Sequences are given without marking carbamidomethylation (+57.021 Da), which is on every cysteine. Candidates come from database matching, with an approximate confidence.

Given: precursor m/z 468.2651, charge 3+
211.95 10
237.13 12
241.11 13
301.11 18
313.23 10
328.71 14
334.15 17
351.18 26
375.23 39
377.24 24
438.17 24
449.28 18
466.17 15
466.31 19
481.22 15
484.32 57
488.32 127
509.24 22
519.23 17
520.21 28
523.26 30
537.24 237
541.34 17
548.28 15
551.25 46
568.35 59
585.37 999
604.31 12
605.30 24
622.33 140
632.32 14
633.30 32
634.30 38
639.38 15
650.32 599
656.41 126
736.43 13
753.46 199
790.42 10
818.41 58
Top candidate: ERHGVAPAPVELK (very low); ERHGVAAPPVELK (very low)
These differ by one swap of neighbours.
Identified fragments, taking the likeliest candidate: 328.71 [y6++]; 377.24 [y7++]; 488.32 [y4]; 568.35 [y5-NH3]; 585.37 [y5]; 633.30 [b6-NH3]; 639.38 [y6-NH3]; 656.41 [y6]; 736.43 [y7-NH3]; 753.46 [y7]

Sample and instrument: The origin of the sample is Mus musculus. Recorded for this sample: treatment: proximity-dependent biotinylation of Lima1 interactors; extract: anti-biotin antibody enrichment of biotinylated peptides. Proteins were digested with trypsin. What were the spectra measured on? timsTOF Pro. The software merged each recognised isotope cluster into one peak at charge 1.